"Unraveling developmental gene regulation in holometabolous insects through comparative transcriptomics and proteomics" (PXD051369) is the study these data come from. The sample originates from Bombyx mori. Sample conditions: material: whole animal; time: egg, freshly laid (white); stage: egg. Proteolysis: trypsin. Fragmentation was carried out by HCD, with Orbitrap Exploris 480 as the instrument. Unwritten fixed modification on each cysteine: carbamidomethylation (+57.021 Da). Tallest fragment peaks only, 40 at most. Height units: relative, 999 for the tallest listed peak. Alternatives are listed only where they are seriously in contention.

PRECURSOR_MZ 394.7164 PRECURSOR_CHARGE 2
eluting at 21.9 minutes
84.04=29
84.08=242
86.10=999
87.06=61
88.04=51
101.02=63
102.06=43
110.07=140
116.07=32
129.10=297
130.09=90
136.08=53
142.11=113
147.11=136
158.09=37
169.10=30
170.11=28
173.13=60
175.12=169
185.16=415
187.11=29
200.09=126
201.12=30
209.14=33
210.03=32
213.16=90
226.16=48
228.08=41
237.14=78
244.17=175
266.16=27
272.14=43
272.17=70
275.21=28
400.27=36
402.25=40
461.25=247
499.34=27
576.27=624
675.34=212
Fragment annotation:
175.12 y1
461.25 y4
576.27 y5
675.34 y6
213.16 b2
158.09 y1-NH3
272.14 y2-NH3
185.16 a2
86.10 Imm-L/I
87.06 Imm-N
88.04 Imm-D
Suggested sequence: IVDATNR
Certainty: high, 95%
Other possibilities: nothing close
Modified residues: none
Calculated monoisotopic mass: 787.4188 Da
Backbone bonds with an ion: 4 of 6
Observed mass: 787.418 Da
Residues whose order the peaks leave open: A4-N6